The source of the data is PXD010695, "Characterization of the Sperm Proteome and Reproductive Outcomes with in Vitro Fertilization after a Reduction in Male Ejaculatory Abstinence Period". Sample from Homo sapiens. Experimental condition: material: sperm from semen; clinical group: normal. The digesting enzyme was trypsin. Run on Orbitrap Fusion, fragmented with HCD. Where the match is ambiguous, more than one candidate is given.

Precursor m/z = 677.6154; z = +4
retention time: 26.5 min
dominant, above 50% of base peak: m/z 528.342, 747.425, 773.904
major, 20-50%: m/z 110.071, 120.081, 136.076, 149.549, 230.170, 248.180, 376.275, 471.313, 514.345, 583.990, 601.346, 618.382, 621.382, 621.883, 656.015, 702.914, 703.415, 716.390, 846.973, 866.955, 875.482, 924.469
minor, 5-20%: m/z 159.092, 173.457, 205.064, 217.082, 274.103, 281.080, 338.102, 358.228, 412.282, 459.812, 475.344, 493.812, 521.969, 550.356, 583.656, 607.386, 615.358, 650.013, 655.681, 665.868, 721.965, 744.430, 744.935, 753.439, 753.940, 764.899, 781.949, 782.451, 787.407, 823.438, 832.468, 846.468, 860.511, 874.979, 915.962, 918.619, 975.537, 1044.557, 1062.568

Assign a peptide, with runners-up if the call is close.
[TMT6plex]-QLFEIDSVDTEGK[TMT6plex]GDIQQAR
Probability correct: 0.99

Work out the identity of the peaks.
imm F	120.081
intact tag	230.170
b1	358.228
b2	471.313
y9++	601.346
y5	615.358
b3	618.382
y10++	665.868
y11++	716.390
b4	747.425
y12-H2O++	764.899
y12++	773.904
y7	787.407
y13++	823.438
b5	860.511
y14++	866.955
y15-NH3++	915.962
y15++	924.469
b6	975.537
b7-H2O	1044.557
b7	1062.568

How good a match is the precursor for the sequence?
The calculated m/z equals 677.6130; accordingly, the error equals +3.5 ppm.

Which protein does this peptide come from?
BAG family molecular chaperone regulator 5 (BAG5, Q9UL15), residues 49 to 68.